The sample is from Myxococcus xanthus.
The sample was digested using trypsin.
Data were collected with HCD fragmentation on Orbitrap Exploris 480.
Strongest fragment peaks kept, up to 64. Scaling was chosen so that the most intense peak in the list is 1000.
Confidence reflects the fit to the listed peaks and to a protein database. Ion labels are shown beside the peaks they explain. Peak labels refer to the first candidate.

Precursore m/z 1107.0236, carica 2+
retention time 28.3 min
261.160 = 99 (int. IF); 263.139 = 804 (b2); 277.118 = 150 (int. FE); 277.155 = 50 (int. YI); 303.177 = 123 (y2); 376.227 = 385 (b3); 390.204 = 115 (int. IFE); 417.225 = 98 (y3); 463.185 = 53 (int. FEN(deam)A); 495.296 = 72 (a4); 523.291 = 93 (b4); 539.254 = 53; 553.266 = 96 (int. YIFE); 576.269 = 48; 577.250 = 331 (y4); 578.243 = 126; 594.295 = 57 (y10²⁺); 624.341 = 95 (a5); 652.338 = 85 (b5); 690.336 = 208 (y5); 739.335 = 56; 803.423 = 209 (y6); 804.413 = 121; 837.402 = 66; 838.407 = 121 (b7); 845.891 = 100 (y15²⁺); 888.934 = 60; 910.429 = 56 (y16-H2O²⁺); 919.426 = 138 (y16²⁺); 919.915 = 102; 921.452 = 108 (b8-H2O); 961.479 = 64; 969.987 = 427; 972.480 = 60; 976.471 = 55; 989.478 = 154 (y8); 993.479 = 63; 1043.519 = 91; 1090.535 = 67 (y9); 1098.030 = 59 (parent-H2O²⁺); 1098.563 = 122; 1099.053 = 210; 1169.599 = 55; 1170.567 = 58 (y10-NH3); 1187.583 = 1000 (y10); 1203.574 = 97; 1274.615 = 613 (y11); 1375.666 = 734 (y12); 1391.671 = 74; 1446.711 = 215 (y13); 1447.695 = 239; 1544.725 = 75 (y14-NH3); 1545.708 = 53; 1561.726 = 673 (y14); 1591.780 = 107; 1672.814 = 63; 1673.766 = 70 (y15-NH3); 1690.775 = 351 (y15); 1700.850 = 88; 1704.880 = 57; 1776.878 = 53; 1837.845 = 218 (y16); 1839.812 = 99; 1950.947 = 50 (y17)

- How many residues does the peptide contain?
  Residues: 19.

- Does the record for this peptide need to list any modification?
  Yes, the following: deamidation on N6 and carbamidomethylation on C16.

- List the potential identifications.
  VYIFEN(deam)ATSPTGELLC(cam)NQR - 85%

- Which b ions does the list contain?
  b2, b3, b4, b5 and b7.